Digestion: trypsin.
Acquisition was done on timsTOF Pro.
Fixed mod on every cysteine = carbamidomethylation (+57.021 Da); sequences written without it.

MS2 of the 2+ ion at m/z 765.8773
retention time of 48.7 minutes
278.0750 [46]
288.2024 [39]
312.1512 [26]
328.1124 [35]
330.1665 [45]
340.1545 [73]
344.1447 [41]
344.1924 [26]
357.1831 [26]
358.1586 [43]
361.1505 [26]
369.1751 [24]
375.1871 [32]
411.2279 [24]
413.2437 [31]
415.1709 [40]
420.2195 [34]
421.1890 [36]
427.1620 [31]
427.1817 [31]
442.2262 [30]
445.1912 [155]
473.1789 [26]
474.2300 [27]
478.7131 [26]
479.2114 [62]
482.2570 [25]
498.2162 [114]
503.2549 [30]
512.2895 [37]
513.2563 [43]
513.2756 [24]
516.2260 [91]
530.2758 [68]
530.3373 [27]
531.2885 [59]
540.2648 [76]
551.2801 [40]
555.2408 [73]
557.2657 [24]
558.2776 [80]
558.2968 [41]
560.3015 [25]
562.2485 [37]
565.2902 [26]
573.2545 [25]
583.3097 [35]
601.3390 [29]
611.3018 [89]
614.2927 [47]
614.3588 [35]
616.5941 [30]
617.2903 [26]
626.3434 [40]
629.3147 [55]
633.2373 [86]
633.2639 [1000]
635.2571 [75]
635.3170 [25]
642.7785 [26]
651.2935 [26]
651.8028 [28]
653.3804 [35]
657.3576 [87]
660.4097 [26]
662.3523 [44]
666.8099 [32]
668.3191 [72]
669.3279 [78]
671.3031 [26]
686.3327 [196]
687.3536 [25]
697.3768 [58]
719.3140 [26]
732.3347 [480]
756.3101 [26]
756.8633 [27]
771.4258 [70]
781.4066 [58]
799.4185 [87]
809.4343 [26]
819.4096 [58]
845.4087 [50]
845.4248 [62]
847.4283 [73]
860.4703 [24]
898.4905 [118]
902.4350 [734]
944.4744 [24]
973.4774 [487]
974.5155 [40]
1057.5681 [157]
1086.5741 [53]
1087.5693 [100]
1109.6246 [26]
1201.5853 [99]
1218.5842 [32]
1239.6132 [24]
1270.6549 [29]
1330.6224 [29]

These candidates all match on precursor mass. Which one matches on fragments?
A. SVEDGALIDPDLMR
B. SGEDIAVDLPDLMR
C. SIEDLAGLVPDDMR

C. Count the b and y ions that match: 0 for A, 1 for B and 16 for C.

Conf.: secure, 99%
Matched peaks: {"633.2639": "y5", "902.4350": "y8", "973.4774": "y9", "732.3347": "y6", "686.3327": "b7", "445.1912": "b4", "898.4905": "b9", "1201.5853": "y11", "611.3018": "b6-H2O", "799.4185": "b8", "558.2776": "b5", "540.2648": "b5-H2O", "668.3191": "b7-H2O", "771.4258": "a8", "845.4248": "y7", "781.4066": "b8-H2O", "629.3147": "b6", "1086.5741": "y10", "330.1665": "b3", "358.1586": "int. IED", "421.1890": "y3", "328.1124": "int. PDD", "427.1817": "b4-H2O", "1330.6224": "y12", "756.8633": "prec-H2O²⁺", "312.1512": "b3-H2O"}